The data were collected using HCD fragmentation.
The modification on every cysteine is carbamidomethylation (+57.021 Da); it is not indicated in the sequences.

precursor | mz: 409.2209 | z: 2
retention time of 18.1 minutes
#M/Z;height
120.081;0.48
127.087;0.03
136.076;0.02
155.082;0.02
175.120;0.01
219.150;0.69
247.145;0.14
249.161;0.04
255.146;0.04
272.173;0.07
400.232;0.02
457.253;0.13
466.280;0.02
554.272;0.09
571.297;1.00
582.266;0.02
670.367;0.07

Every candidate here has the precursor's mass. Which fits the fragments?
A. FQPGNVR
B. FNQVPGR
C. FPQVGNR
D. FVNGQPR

Best fit: D

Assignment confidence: high, 99%
Peak annotations: [(175.120, "y1"), (272.173, "y2"), (400.232, "y3"), (457.253, "y4"), (571.297, "y5"), (670.367, "y6"), (247.145, "b2"), (255.146, "y2-NH3"), (554.272, "y5-NH3"), (219.150, "a2"), (120.081, "imm. F")]